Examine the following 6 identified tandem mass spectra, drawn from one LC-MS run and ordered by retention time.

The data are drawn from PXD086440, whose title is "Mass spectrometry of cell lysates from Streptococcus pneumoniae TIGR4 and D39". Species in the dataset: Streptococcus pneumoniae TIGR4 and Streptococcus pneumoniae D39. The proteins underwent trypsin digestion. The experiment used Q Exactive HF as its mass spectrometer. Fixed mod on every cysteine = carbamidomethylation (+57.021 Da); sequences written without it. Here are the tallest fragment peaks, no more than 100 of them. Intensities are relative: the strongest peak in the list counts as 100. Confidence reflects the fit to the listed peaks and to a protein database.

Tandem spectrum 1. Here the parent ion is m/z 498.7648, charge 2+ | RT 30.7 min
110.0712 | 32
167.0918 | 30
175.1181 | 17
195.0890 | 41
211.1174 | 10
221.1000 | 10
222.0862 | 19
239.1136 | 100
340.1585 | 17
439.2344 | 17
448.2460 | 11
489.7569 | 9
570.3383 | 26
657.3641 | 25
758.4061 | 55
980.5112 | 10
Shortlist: {"THTSPVQAR": 0.99}
Chemical formula: C41H69N15O14; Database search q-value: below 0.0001; Source protein: Phenylalanine--tRNA ligase alpha subunit (pheS, Q04LU1); Position in protein: 174-182
Identified fragments:
m/z 239.1136: b(2)
m/z 758.4061: y(7)
m/z 110.0712: H immonium
m/z 570.3383: y(5)
m/z 657.3641: y(6)
m/z 175.1181: y(1)
m/z 439.2344: y(8)-H2O^2
m/z 340.1585: b(3)
m/z 448.2460: y(8)^2
m/z 211.1174: a(2)
m/z 221.1000: b(2)-H2O
m/z 489.7569: precursor-H2O^2

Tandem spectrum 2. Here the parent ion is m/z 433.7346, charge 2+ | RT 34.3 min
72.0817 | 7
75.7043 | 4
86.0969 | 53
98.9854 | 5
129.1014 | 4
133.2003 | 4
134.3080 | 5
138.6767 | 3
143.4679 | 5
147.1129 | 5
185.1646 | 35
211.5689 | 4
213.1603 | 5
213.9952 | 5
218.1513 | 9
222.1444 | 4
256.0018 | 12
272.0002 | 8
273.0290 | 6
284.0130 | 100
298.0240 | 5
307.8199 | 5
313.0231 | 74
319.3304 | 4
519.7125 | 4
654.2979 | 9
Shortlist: {"IVGESYAK": 0.90}
Chemical formula: C39H63N9O13; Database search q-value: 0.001; Source protein: Choline binding protein A (cbpA, A0A0H2US50); Position in protein: 85-92
Identified fragments:
m/z 86.0969: L/I immonium
m/z 185.1646: a(2)
m/z 218.1513: y(2)
m/z 654.2979: y(6)
m/z 72.0817: V immonium
m/z 147.1129: y(1)
m/z 213.1603: b(2)
m/z 129.1014: y(1)-H2O

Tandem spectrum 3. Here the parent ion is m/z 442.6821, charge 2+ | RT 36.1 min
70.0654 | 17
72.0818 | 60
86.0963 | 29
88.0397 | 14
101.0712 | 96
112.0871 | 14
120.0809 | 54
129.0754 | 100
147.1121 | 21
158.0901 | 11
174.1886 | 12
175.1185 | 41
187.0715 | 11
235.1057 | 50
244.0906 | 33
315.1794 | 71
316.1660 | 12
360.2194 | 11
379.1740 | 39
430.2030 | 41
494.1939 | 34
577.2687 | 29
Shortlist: {"GADFDGM[Oxidation]R": 0.98}
Chemical formula: C35H53N11O14S; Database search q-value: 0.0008; Source protein: 4-hydroxy-tetrahydrodipicolinate reductase (dapB, Q04JJ1); Position in protein: 187-194
Identified fragments:
m/z 101.0712: a(2)
m/z 315.1794: y(3)-CH4SO
m/z 120.0809: F immonium
m/z 175.1185: y(1)
m/z 430.2030: y(4)-CH4SO
m/z 379.1740: y(3)
m/z 494.1939: y(4)
m/z 244.0906: b(3)
m/z 577.2687: y(5)-CH4SO
m/z 112.0871: R-NH3 immonium
m/z 88.0397: D immonium
m/z 158.0901: y(1)-NH3

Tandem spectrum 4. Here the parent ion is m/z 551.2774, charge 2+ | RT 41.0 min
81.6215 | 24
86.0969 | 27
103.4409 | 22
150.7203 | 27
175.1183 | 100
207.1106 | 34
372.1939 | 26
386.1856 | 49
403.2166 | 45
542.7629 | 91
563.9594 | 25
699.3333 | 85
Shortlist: {"RENLGEPMR": 0.90}
Chemical formula: C44H76N16O15S; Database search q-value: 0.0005; Source protein: UDP-N-acetylglucosamine 2-epimerase (non-hydrolyzing) (cps4I, A0A0H2UNF3); Position in protein: 207-215
Identified fragments:
m/z 175.1183: y(1)
m/z 542.7629: precursor-NH3^2
m/z 699.3333: b(6)
m/z 386.1856: y(3)-NH3
m/z 403.2166: y(3)
m/z 86.0969: L/I immonium
m/z 372.1939: a(3)

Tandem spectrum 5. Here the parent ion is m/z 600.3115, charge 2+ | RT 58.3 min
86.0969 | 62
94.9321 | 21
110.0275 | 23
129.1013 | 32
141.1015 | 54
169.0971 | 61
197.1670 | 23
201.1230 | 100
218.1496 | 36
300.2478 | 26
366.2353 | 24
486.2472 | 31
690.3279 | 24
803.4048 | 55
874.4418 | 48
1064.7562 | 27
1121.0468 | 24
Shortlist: {"EVPALDDELAK": 0.99}
Chemical formula: C52H86N12O20; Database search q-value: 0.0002; Source protein: Trigger factor (tig, Q04M73); Position in protein: 246-256
Identified fragments:
m/z 201.1230: a(2)
m/z 86.0969: L/I immonium
m/z 169.0971: PA internal
m/z 803.4048: y(7)
m/z 141.1015: PA-CO internal
m/z 874.4418: y(8)
m/z 218.1496: y(2)
m/z 129.1013: y(1)-H2O
m/z 486.2472: y(9)^2
m/z 690.3279: y(6)

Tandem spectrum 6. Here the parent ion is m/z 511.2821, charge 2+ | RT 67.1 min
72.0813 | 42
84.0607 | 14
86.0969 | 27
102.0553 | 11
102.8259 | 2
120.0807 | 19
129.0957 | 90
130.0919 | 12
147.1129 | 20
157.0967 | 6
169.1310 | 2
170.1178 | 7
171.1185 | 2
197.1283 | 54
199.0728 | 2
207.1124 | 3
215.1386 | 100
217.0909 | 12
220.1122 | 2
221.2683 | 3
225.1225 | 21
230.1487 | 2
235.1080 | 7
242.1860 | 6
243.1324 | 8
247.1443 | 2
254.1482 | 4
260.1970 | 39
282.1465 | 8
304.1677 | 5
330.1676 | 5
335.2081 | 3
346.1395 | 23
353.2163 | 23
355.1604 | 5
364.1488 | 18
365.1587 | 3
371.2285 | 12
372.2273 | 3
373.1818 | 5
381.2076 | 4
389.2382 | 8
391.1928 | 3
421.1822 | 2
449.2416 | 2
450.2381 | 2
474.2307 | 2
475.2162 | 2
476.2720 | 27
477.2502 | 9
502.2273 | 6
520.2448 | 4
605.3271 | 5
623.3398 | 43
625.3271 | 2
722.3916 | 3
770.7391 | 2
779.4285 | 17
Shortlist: {"EIGVFSELK": 0.99}
Chemical formula: C47H76N10O15; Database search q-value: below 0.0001; Source protein: GMP synthase [glutamine-hydrolyzing] (guaA, Q04JQ8); Position in protein: 33-41
Identified fragments:
m/z 215.1386: a(2)
m/z 623.3398: y(5)
m/z 72.0813: V immonium
m/z 260.1970: y(2)
m/z 86.0969: L/I immonium
m/z 476.2720: y(4)
m/z 346.1395: FSE-H2O internal
m/z 225.1225: b(2)-H2O
m/z 147.1129: y(1)
m/z 120.0807: F immonium
m/z 364.1488: FSE internal
m/z 779.4285: y(7)
m/z 371.2285: y(3)-H2O
m/z 102.0553: a(1)
m/z 243.1324: b(2)
m/z 389.2382: y(3)
m/z 282.1465: b(3)-H2O
m/z 235.1080: FS internal
m/z 242.1860: y(2)-H2O
m/z 157.0967: GV internal
m/z 304.1677: GVF internal
m/z 605.3271: y(5)-H2O
m/z 330.1676: SEL internal
m/z 207.1124: FS-CO internal
m/z 247.1443: VF internal